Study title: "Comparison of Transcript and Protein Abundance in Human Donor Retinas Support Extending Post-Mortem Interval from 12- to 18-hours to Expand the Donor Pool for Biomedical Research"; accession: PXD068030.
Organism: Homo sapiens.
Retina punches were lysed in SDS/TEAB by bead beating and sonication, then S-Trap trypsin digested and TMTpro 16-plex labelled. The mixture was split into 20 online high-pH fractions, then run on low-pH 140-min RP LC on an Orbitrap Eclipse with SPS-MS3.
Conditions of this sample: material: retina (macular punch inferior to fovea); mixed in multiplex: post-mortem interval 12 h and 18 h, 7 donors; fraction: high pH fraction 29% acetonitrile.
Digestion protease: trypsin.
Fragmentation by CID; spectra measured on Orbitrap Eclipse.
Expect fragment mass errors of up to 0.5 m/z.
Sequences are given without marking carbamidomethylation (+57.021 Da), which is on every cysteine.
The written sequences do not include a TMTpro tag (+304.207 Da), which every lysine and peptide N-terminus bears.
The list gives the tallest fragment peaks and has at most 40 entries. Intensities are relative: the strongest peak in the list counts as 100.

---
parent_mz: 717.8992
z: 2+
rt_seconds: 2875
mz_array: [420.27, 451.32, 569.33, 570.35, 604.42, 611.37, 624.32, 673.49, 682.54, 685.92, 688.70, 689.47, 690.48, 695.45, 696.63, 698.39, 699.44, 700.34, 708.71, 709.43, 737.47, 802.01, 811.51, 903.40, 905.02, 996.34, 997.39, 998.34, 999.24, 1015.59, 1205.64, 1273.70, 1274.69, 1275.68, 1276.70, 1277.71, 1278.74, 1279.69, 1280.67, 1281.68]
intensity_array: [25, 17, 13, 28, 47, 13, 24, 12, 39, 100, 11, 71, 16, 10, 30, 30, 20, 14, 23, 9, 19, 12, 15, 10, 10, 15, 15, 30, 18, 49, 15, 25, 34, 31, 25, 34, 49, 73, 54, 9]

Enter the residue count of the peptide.
It contains 7 residues.

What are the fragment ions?
451.32 is y(1), 611.37 is y(2), 698.39 is y(3), 811.51 is y(4), 1015.59 is y(6), 420.27 is b(1), 624.32 is b(3), 737.47 is b(4), 708.71 is precursor-H2O²⁺

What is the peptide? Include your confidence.
DGFISCK
How sure: very high, 99%

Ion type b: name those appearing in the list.
b1, b3 and b4.

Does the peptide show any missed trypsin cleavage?
None were missed.